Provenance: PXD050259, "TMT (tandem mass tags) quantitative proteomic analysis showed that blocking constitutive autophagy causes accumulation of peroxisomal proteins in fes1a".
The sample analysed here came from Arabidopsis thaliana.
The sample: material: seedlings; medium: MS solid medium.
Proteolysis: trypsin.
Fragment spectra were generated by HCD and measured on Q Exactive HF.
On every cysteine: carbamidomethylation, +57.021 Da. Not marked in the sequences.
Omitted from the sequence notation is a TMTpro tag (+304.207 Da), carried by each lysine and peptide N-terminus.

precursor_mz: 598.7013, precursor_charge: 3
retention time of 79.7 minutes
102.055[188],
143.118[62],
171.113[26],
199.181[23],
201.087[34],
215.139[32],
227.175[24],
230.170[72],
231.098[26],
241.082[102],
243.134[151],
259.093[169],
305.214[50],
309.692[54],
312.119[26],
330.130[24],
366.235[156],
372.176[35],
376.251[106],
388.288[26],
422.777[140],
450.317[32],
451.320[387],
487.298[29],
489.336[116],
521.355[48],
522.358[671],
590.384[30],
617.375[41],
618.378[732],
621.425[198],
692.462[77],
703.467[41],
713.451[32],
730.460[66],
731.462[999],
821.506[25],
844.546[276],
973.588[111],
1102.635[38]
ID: AIELLEEAVAK
Match confidence: 99%
Elemental formula: C69[13C]14H142N14[15N]4O24 | Calculated mass: 1793.0795 Da | Explained intensity: 88% | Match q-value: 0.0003
Matched peaks:
102.055[188] <Imm-E>,
143.118[62] <int. AV-CO>,
171.113[26] <int. AV>,
199.181[23] <int. LL-CO>,
201.087[34] <int. EA>,
215.139[32] <int. IE-CO>,
227.175[24] <int. LL>,
230.170[72] <unknown>,
231.098[26] <int. EE-CO>,
241.082[102] <int. EE-H2O>,
243.134[151] <int. IE>,
259.093[169] <int. EE>,
305.214[50] <intact tag>,
309.692[54] <unknown>,
312.119[26] <int. EEA-H2O>,
330.130[24] <int. EEA>,
366.235[156] <unknown>,
372.176[35] <int. LEE>,
376.251[106] <b1>,
388.288[26] <unknown>,
422.777[140] <unknown>,
450.317[32] <unknown>,
451.320[387] <y1>,
487.298[29] <unknown>,
489.336[116] <b2>,
521.355[48] <unknown>,
522.358[671] <y2>,
590.384[30] <a3>,
617.375[41] <unknown>,
618.378[732] <b3>,
621.425[198] <y3>,
692.462[77] <y4>,
703.467[41] <a4>,
713.451[32] <b4-H2O>,
730.460[66] <unknown>,
731.462[999] <b4>,
821.506[25] <y5>,
844.546[276] <b5>,
973.588[111] <b6>,
1102.635[38] <b7>